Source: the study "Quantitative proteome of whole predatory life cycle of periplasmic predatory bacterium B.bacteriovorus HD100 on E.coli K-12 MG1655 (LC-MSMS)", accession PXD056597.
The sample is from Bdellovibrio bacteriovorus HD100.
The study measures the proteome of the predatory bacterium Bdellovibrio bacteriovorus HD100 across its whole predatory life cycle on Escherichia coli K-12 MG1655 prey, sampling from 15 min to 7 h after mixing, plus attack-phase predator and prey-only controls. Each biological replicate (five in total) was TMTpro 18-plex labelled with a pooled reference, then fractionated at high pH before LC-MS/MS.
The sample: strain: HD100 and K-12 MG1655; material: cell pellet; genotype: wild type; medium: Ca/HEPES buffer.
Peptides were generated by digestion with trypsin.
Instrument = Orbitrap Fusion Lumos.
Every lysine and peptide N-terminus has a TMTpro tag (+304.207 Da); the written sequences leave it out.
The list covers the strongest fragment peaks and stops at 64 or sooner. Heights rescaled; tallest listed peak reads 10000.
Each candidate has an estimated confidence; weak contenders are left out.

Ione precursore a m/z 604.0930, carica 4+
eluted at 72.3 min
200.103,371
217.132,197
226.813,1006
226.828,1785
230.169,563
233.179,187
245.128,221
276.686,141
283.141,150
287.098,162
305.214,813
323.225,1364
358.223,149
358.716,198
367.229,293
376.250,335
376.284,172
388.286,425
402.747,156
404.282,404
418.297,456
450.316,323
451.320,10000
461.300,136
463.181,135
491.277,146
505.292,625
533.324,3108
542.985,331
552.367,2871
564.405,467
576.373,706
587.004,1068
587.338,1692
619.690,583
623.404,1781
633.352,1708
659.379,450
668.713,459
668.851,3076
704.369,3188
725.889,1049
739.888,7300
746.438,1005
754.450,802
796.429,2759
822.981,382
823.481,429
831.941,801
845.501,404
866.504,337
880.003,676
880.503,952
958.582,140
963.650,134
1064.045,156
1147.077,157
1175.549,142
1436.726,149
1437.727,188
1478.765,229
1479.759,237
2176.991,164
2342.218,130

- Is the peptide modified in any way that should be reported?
  The answer is no.

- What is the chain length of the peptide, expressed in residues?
  A total of 16 residues.

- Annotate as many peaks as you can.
  451.32  y1 +K
552.37  y2 +T
276.69  y2²⁺
623.40  y3 +A
418.30  b1 +L
668.85  b8²⁺
704.37  b9²⁺ +A
1478.77  b10 +A
739.89  b10²⁺
796.43  b11²⁺ +L
831.94  b12²⁺ +A
367.23  y4-H2O²⁺
402.75  y5-H2O²⁺
200.10  int AQ
463.18  int PYSD
305.21  whole tag
1479.76  b10+i

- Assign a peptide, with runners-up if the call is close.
  LNWRPYSDAALAQATK, 0.99

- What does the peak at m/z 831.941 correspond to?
  For m/z 831.941, the assignment is b12²⁺: the first 12 residues (LNWRPYSDAALA), charge 2+.

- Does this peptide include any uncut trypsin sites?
  It has none.

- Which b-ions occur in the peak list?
  b1, b8, b9, b10, b11 and b12.

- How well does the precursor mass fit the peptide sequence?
  That is an error of +0.8 ppm, since the calculated m/z is 604.0925.